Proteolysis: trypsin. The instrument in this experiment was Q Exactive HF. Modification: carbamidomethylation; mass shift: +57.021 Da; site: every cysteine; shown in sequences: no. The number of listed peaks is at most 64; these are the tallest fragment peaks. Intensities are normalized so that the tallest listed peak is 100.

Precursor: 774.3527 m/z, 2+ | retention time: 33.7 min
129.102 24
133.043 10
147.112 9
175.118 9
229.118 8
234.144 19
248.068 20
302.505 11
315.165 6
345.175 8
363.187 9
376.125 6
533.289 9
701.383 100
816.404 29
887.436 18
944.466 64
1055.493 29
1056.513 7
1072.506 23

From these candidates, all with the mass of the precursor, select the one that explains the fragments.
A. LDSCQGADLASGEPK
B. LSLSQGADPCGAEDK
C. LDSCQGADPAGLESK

Candidate C, LDSCQGADPAGLESK.

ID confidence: 99%
Annotated peaks:
y1: 147.112
y2: 234.144
y3: 363.187
y5: 533.289
y7: 701.383
y8: 816.404
y9: 887.436
y10: 944.466
y11: 1072.506
b2: 229.118
y1-18: 129.102
y3-18: 345.175
y11-17: 1055.493
int SC: 248.068
int SCQ: 376.125
C(cam) immonium: 133.043